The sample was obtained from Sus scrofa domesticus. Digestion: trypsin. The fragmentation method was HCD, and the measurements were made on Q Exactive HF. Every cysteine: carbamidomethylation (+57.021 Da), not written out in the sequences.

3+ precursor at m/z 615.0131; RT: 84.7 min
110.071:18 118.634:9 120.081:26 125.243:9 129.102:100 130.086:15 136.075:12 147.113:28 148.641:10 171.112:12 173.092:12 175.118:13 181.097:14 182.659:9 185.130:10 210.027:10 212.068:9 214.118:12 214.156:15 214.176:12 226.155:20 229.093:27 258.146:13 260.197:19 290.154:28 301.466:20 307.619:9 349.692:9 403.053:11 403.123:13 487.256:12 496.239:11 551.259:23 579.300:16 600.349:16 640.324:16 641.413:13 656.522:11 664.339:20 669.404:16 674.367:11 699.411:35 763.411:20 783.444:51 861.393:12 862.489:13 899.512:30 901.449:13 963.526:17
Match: IRVNSVNPTVVLTAM(ox)GR
Posterior probability: 99%
Next best: none found
PTMs: oxidation on M15 | Elemental formula: C78H139N25O24S | Calculated monoisotopic mass: 1842.0146 Da | Precursor error: +1.6 ppm | Bond coverage: 8 of 16 | Precursor neutral mass: 1842.017 Da
Fragment matches: {"175.118": "y1+ +R", "551.259": "y5+", "664.339": "y6+ +L", "763.411": "y7+ +V", "862.489": "y8+ +V", "963.526": "y9+ +T", "669.404": "b6+", "783.444": "b7+ +N", "600.349": "y6-CH4SO+", "699.411": "y7-CH4SO+", "579.300": "y11-NH3++"}